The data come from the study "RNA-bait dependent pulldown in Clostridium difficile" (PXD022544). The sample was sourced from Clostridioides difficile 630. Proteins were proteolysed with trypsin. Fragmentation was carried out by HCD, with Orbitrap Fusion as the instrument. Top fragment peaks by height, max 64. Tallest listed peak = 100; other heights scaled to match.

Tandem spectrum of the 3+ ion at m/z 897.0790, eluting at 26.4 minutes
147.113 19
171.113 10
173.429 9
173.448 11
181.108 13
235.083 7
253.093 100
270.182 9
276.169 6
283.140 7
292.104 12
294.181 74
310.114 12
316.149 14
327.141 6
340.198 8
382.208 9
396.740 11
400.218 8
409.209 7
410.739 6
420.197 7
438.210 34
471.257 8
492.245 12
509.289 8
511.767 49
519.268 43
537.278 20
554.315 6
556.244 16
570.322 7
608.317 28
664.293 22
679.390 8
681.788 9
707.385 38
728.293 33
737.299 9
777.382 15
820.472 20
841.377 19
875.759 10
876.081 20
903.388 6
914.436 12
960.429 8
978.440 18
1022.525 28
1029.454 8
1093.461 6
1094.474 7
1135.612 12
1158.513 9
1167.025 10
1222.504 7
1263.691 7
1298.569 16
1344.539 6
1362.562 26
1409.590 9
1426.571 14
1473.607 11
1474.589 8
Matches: {"HDGKVAVLSDIQGM[+15.9949]EDHLGDM[+15.9949]DFK": "99%"}
Intensity explained: 77%
Backbone bonds with an ion: 19 of 23
From protein: Polyribonucleotide nucleotidyltransferase (pnp, Q18BI4)
Species: Clostridioides difficile
Precursor neutral mass: 2688.215 Da
Labelled peaks:
147.113 19 y1
171.113 10 int VA
173.429 9 ?
173.448 11 ?
181.108 13 ?
235.083 7 b2-H2O
253.093 100 b2
270.182 9 int VAV
276.169 6 y2-H2O
283.140 7 ?
292.104 12 b3-H2O
294.181 74 y2
310.114 12 b3
316.149 14 int LSD
327.141 6 ?
340.198 8 ?
382.208 9 ?
396.740 11 ?
400.218 8 int DGKV
409.209 7 y3
410.739 6 b8 2+
420.197 7 b4-H2O
438.210 34 b4
471.257 8 ?
492.245 12 y4-CH4SO
509.289 8 ?
511.767 49 b10 2+
519.268 43 b5-H2O
537.278 20 b5
554.315 6 ?
556.244 16 y4
570.322 7 ?
608.317 28 b6
664.293 22 y6-CH4SO
679.390 8 a7
681.788 9 ?
707.385 38 b7
728.293 33 y6
737.299 9 ?
777.382 15 y7-CH4SO
820.472 20 b8
841.377 19 y7
875.759 10 ?
876.081 20 ?
903.388 6 ?
914.436 12 y8-CH4SO
960.429 8 y8-H2O
978.440 18 y8
1022.525 28 b10
1029.454 8 ?
1093.461 6 y9
1094.474 7 y9 M+1
1135.612 12 b11
1158.513 9 y10-CH4SO
1167.025 10 ?
1222.504 7 y10
1263.691 7 ?
1298.569 16 ?
1344.539 6 ?
1362.562 26 y12-CH4SO
1409.590 9 ?
1426.571 14 y12
1473.607 11 ?
1474.589 8 ?